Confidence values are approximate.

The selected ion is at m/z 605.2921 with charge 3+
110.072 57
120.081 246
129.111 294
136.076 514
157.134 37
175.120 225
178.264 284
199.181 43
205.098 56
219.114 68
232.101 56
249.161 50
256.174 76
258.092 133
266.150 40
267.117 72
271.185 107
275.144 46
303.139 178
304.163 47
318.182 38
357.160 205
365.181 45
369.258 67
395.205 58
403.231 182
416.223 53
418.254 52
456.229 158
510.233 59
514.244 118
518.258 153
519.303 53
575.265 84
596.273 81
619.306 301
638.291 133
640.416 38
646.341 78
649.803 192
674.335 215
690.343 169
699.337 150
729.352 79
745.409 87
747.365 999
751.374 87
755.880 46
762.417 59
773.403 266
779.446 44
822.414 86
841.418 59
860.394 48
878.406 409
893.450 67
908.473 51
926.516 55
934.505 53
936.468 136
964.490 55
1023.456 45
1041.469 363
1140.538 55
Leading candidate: FGLPC(cam)VVYMGATDVER (firm)
Monoisotopic mass: 1812.8539 Da; Precursor mass error: +0.3 ppm; Bond coverage: 13 of 15; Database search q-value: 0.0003; From protein: Tryptophan synthase beta chain (trpB, Q2KE82); Position in protein: 138-153; Protein's organism: Rhizobium etli; Residues the ladder does not order: F1-G2, P4-C5
Labelled peaks: 120.08 [F immonium], 136.08 [Y immonium], 175.12 [y1], 205.10 [b2], 258.09 [internal PC(cam)], 304.16 [y2], 318.18 [b3], 357.16 [internal PC(cam)V], 365.18 [y7-H2O 2+], 403.23 [y3], 456.23 [internal PC(cam)VV], 518.26 [y4], 575.27 [b5], 619.31 [y5], 646.34 [a6], 674.34 [b6], 690.34 [y6], 729.35 [y7-H2O], 745.41 [a7], 747.37 [y7], 773.40 [b7], 860.39 [y8-H2O], 878.41 [y8], 908.47 [a8], 936.47 [b8], 1023.46 [y9-H2O], 1041.47 [y9], 1140.54 [y10]

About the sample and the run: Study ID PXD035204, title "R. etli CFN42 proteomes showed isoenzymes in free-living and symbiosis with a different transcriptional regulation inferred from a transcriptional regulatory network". The sample was sourced from Rhizobium etli CFN 42. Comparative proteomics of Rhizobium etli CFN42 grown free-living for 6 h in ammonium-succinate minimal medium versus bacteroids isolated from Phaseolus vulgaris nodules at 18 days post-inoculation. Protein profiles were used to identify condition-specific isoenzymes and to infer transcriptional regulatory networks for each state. Conditions of this sample: strain: CFN42; material: free-living cells; setting: free-living culture; time: 6 h growth; medium: minimal medium with ammonium chloride and succinate. Protein cleavage by trypsin. Acquisition: HCD on LTQ.